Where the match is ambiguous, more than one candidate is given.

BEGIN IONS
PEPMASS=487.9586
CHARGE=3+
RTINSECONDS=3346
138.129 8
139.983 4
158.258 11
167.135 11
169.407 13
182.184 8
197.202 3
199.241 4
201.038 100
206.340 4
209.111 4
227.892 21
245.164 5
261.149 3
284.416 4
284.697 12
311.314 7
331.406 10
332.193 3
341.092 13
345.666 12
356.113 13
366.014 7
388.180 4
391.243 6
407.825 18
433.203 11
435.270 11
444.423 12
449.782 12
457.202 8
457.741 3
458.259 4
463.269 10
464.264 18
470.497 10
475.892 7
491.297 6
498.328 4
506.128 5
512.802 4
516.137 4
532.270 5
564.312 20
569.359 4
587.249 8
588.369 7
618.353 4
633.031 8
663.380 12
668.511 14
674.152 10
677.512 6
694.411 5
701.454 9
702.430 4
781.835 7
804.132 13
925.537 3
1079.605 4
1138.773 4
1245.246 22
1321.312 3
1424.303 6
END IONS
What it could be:
1) LITAVTSLVQ[+0.9840]FLR - 70%
Precursor neutral mass: 1460.854 Da
Labelled peaks: y4 (564.312), y5 (663.380), y3 (435.270), b5 (498.328), y11^2 (618.353), y5^2 (332.193)

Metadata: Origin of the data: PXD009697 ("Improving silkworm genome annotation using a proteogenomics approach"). organism=Bombyx mori. Digestion protease: trypsin. The spectra were recorded on LTQ Orbitrap.